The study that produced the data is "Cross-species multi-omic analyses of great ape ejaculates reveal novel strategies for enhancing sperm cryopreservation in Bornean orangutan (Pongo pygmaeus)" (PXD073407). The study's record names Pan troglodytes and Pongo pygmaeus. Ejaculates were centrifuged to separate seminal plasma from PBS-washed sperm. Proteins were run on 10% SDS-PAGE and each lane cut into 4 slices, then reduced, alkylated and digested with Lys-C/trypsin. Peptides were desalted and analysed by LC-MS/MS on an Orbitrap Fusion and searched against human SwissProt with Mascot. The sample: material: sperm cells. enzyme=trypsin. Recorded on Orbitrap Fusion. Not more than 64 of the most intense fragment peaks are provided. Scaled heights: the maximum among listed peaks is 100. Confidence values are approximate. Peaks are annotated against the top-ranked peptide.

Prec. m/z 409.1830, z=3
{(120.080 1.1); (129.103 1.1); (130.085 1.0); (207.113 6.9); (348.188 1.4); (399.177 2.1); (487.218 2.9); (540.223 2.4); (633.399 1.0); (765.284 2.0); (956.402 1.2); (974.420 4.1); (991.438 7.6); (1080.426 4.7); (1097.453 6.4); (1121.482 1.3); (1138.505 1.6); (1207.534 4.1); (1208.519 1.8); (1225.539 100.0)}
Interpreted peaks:
- 991.438: y8
- 1138.505: y9
- 348.188: b3
- 765.284: b6
- 129.103: y1-H2O
- 130.085: y1-NH3
- 974.420: y8-NH3
- 487.218: y8-H2O++
- 1121.482: y9-NH3
- 207.113: a2
- 1225.539: precursor
- 120.080: imm F
Sequence: SFLYSELSNK + a calcium ion in place of two protons (+37.947 Da) (site open) (confidence 40%); or something else (confidence 60%)
Observed mass: 1224.527 Da